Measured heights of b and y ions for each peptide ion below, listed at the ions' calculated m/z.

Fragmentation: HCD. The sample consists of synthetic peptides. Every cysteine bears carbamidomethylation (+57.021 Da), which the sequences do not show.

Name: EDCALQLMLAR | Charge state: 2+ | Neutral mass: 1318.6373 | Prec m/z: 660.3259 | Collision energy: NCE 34
MZ        Abundance annotation
=============================
175.119   0.85      y1
245.077   0.09      b2
246.156   0.40      y2
359.240   0.26      y3
405.107   0.20      b3
476.145   0.08      b4
490.281   0.45      y4
603.365   0.66      y5
731.423   1.00      y6
844.507   0.59      y7
915.544   0.33      y8
1075.575  0.42      y9

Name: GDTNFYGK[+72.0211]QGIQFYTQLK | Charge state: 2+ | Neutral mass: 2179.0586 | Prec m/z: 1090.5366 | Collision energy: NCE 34
MZ        Abundance annotation
=============================
147.113   0.89      y1
173.056   0.50      b2
260.197   1.00      y2
274.103   0.44      b3
388.146   0.42      b4
388.255   0.25      y3
489.303   0.84      y4
535.215   0.46      b5
652.366   0.41      y5
799.435   0.66      y6
927.493   0.44      y7
1097.599  0.47      y9
1425.774  0.25      y11
1482.795  0.42      y12

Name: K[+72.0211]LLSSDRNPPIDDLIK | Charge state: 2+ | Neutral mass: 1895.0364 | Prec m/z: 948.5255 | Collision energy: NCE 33
MZ        Abundance annotation
=============================
147.113   0.52      y1
260.197   0.47      y2
314.207   0.59      b2
373.281   0.23      y3
427.292   0.34      b3
488.308   0.32      y4
493.767   0.12      b8 2+
514.324   0.06      b4
542.293   0.10      b9 2+
590.820   0.11      b10 2+
603.335   0.15      y5
647.362   0.05      b11 2+
704.875   0.06      b12 2+
716.383   0.04      b6
735.383   0.04      y13 2+
762.389   0.52      b13 2+
791.925   0.08      y14 2+
813.472   0.10      y7
818.931   0.13      b14 2+
872.484   0.16      b7
910.524   0.28      y8
986.527   0.90      b8
1024.567  0.04      y9
1083.579  0.15      b9
1180.668  0.15      y10
1293.716  0.15      b11
1295.695  0.08      y11
1382.727  0.07      y12
1408.743  0.46      b12
1469.759  0.13      y13
1523.770  1.00      b13
1582.844  0.12      y14
1636.854  0.41      b14
1749.938  0.13      b15

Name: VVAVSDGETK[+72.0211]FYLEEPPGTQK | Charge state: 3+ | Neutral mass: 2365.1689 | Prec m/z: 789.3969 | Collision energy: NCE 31
MZ        Abundance annotation
=============================
147.113   0.39      y1
199.144   0.34      b2
270.181   0.19      b3
275.171   0.09      y2
314.177   0.22      y6 2+
369.250   0.21      b4
433.241   0.16      y4
456.282   0.08      b5
499.761   0.03      y9 2+
530.293   0.13      y5
603.306   0.09      b11 2+
627.346   1.00      y6
741.380   0.06      b13 2+
756.389   0.14      y7
757.373   0.20      b8
805.409   0.02      y13 2+
885.431   0.30      y8
998.515   0.18      y9
1058.536  0.06      b10
1110.539  0.12      b20 2+
1134.057  0.01      y20 2+
1161.579  0.18      y10
1205.605  0.05      b11
1308.647  0.03      y11
1368.668  0.01      b12
1481.752  0.02      b13
1610.795  0.01      b14

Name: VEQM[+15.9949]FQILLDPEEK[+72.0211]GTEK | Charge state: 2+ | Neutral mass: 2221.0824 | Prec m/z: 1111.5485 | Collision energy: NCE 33
MZ        Abundance annotation
=============================
147.113   0.32      y1
229.118   0.14      b2
357.177   0.20      b3
434.225   0.17      y4
504.212   0.23      b4
634.341   0.22      y5
651.281   0.08      b5
763.383   0.12      y6
779.339   0.06      b6
892.423   0.08      b7
892.426   0.08      y7
989.479   1.00      y8
1104.505  0.30      y9
1217.590  0.22      y10
1330.671  0.28      b11
1330.674  0.28      y11
1443.758  0.14      y12
1571.816  0.04      y13
1718.885  0.06      y14

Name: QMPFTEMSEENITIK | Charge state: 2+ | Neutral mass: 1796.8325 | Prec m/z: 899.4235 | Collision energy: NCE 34
MZ        Abundance annotation
=============================
147.113   0.48      y1
260.106   0.24      b2
260.197   0.19      y2
357.159   0.07      b3
361.245   0.44      y3
474.329   0.14      y4
588.372   0.24      y5
717.414   0.29      y6
769.874   0.18      y13 2+
846.457   0.34      y7
933.489   0.82      y8
1064.529  0.73      y9
1193.572  0.51      y10
1294.620  1.00      y11
1441.688  0.34      y12
1538.741  0.81      y13

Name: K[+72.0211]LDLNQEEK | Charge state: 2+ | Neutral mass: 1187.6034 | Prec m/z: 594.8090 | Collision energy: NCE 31
MZ        Abundance annotation
=============================
147.113   0.11      y1
267.132   0.01      y4 2+
276.155   0.06      y2
314.207   0.20      b2
324.153   0.01      y5 2+
392.714   0.01      b6 2+
405.198   0.05      y3
429.234   0.26      b3
533.257   0.07      y4
542.318   0.03      b4
647.299   0.16      y5
656.361   0.04      b5
760.384   0.24      y6
784.420   0.02      b6
875.411   1.00      y7
913.463   0.01      b7
988.495   0.28      y8

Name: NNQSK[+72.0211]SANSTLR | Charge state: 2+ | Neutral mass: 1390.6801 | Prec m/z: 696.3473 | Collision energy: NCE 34
MZ        Abundance annotation
=============================
175.119   0.39      y1
229.093   0.21      b2
288.203   0.06      y2
357.152   0.19      b3
389.251   0.05      y3
444.184   0.08      b4
476.283   0.19      y4
590.326   0.26      y5
661.363   0.29      y6
748.395   1.00      y7
948.511   0.53      y8
1035.543  1.00      y9
1163.601  0.30      y10